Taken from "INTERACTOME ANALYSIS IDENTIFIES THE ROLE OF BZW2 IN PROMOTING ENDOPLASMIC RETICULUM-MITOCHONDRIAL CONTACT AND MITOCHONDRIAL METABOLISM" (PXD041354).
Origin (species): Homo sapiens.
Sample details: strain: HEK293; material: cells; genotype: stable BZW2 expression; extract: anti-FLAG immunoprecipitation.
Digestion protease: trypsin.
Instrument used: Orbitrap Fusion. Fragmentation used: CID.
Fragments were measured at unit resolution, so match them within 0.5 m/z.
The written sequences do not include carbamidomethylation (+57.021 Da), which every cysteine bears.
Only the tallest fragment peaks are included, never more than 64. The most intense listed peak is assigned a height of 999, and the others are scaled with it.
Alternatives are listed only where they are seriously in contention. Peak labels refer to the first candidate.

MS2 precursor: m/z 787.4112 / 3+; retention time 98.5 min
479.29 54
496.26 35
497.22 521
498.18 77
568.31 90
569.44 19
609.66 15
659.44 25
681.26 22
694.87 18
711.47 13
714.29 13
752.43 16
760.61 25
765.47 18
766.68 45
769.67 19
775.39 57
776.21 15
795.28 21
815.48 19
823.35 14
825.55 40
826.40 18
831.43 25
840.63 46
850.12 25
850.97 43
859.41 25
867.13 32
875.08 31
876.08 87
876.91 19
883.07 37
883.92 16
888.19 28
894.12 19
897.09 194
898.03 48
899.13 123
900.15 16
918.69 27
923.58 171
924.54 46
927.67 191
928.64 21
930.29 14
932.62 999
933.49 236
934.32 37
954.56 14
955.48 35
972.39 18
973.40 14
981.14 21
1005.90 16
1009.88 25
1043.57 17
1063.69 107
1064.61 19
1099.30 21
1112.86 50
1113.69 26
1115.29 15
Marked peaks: 497.22 [y5], 568.31 [y6], 681.26 [y7], 659.44 [b11^2+], 840.63 [b15^2+], 897.09 [b16^2+], 932.62 [b17^2+], 479.29 [y5-18], 955.48 [y10-17], 859.41 [b7-18], 569.44 [y6 13C]
Sequence: R(+10.01)YADTLFDILVAGSM(+15.99)LAPGGTR(+10.01)
Conf.: confident, 99%
Not ruled out: -
Modified residues: a heavy SILAC label on R1, oxidation on M15 and a heavy SILAC label on R22
Elemental formula: C91[13C]12H166N20[15N]8O32S
Calculated monoisotopic mass: 2359.2109 Da
Protein match: eIF5-mimic protein 1 (BZW2, Q9Y6E2)
Location: 63-84
Order not fixed by the main ion series: R1-V11, A12-M15, P18-R22